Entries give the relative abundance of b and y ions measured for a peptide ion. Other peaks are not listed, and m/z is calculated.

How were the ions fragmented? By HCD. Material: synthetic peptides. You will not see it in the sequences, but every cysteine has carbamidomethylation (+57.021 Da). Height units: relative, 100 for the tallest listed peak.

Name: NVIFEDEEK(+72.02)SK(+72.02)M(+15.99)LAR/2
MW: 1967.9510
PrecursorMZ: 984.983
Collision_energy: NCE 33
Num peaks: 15
175.12 33 y1
214.12 100 b2
246.16 13 y2
327.20 49 b3
359.24 10 y3
506.28 19 y4
706.39 13 y5
793.42 27 y6
862.41 7 b13^2
993.54 18 y7
1122.58 16 y8
1251.62 15 y9
1366.65 36 y10
1495.69 31 y11
1642.76 36 y12

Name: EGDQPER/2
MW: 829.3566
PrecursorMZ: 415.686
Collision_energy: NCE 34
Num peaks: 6
175.12 100 y1
187.07 4 b2
302.10 4 b3
304.16 2 y2
351.16 4 y6^2
401.21 5 y3

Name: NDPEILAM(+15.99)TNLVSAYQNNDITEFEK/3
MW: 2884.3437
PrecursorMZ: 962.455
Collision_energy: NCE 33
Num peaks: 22
147.11 75 y1
230.08 52 b2
276.16 37 y2
423.22 84 y3
456.17 62 b4
552.27 40 y4
569.26 56 b5
653.31 100 y5
682.34 41 b6
736.34 15 y12^2
753.38 25 b7
766.40 44 y6
881.43 29 y7
900.41 20 b8
995.47 28 y8
1109.51 51 y9
1115.50 17 b10
1228.59 16 b11
1237.57 14 y10
1400.63 36 y11
1471.67 18 y12
1558.70 39 y13

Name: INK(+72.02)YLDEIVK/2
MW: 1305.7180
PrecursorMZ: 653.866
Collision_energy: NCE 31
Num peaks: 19
147.11 35 y1
228.13 28 b2
246.18 28 y2
302.17 1 y5^2
359.27 12 y3
428.25 59 b3
488.31 21 y4
540.30 12 y8^2
591.31 6 b4
597.32 12 y9^2
603.33 27 y5
716.42 61 y6
819.42 1 b6
879.48 100 y7
948.47 4 b7
1061.55 4 b8
1079.60 42 y8
1160.62 1 b9
1193.64 20 y9